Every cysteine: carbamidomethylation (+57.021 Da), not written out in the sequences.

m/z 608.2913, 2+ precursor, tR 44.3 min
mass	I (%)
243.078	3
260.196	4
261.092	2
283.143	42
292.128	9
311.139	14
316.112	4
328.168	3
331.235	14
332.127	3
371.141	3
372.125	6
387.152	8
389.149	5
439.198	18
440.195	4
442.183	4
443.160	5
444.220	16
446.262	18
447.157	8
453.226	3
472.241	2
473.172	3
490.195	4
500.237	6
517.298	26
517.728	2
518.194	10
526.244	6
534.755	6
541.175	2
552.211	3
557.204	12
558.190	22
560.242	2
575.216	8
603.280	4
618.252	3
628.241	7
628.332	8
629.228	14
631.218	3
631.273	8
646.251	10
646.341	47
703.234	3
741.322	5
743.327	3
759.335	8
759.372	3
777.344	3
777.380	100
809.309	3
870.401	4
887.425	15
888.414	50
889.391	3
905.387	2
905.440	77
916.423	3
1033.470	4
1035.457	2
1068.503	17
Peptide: FYQMEADALK (almost certain)
Modified residues: none; Theoretical neutral mass: 1214.5642 Da; Share of listed intensity explained: 74%; Bond coverage: 8 of 9; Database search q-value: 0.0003; Precursor neutral mass: 1214.568 Da; Order not fixed by the main ion series: L9-K10
Annotation:
mz,ion
243.078,ME-18 internal
260.196,y2
261.092,ME internal
283.143,a2
292.128,YQ internal
311.139,b2
316.112,EAD internal
331.235,y3
332.127,MEA internal
371.141,QME-18 internal
387.152,EADA internal
389.149,QME internal
439.198,b3
444.220,y8-18^2
446.262,y4
447.157,MEAD internal
453.226,y8^2
517.298,y5
526.244,y9-17^2
534.755,y9^2
552.211,YQME internal
628.332,y6-18
646.341,y6
759.372,y7-18
777.380,y7
887.425,y8-18
888.414,y8-17
905.440,y8
1068.503,y9

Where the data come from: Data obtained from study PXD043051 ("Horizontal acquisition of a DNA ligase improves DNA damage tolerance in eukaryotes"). Sample species: Adineta vaga. The sample: material: whole animal soluble protein extract. Protease for the digest: trypsin. Acquired on timsTOF Pro.